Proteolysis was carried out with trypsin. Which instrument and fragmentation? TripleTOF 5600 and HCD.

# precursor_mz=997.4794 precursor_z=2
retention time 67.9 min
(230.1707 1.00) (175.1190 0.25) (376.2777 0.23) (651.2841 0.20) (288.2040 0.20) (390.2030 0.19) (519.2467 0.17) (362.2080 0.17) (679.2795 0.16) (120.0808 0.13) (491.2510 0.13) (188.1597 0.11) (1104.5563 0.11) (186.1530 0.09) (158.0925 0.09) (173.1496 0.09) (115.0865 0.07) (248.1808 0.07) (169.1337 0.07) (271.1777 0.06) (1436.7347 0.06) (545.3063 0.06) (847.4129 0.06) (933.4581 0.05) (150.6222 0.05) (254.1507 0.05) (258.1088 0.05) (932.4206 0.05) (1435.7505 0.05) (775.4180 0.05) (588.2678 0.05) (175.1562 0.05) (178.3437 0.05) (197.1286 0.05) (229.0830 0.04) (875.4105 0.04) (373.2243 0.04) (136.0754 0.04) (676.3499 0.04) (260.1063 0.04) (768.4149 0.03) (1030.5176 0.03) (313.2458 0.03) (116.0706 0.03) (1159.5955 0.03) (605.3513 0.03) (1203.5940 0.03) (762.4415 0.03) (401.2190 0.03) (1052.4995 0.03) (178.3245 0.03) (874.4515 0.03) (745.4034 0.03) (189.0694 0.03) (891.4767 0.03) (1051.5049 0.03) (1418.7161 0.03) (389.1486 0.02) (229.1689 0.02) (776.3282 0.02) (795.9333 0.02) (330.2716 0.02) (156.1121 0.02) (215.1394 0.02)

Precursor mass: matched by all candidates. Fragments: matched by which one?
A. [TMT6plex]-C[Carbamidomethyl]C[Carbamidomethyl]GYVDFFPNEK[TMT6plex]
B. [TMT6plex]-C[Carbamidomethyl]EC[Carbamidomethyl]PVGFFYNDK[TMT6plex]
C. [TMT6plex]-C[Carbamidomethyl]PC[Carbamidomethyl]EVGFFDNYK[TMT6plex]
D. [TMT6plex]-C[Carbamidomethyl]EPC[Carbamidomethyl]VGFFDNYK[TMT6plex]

Best fit: B
Count the b and y ions that match: 2 for A, 9 for B, 6 for C and 7 for D.

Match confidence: confident
Annotated peaks:
120.0808  imm F
136.0754  imm Y
230.1707  intact tag
254.1507  int. PVG
362.2080  a1
376.2777  y1
390.2030  b1
401.2190  int. PVGF
491.2510  a2
519.2467  b2
605.3513  y3
651.2841  a3
679.2795  b3
768.4149  y4
776.3282  b4
875.4105  b5
932.4206  b6